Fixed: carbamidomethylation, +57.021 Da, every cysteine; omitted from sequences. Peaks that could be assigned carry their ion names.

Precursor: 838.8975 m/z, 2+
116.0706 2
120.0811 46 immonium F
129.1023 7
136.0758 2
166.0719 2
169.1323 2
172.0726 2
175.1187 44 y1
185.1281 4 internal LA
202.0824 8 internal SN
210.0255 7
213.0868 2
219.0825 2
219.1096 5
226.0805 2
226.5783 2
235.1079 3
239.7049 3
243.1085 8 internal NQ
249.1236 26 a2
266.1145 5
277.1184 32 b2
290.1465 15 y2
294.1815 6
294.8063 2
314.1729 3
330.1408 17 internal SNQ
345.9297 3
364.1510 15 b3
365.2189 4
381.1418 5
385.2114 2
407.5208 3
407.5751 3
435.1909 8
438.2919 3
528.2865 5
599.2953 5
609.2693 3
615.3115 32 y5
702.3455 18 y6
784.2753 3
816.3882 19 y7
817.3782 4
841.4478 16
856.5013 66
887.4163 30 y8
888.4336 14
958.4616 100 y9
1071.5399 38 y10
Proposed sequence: FESNQLAANSPVEDR (99%)
Calculated monoisotopic mass: 1675.7802 Da
Mass error: +0.2 ppm
Intensity explained: 69%
Bonds covered: 10 of 14
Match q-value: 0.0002
Protein: [Pyruvate dehydrogenase [acetyl-transferring]]-phosphatase 2, mitochondrial (Pdp2, Q504M2)
Protein positions: 112-126
Protein's organism: Mus musculus
Neutral mass: 1675.780 Da

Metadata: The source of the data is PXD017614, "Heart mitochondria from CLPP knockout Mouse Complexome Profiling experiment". Sample: Mus musculus. Experimental condition: material: heart mitochondria; extract: digitonin, BN-PAGE gel slices. The proteins underwent trypsin digestion. The data come from Q Exactive. The software merged each recognised isotope cluster into one peak at charge 1.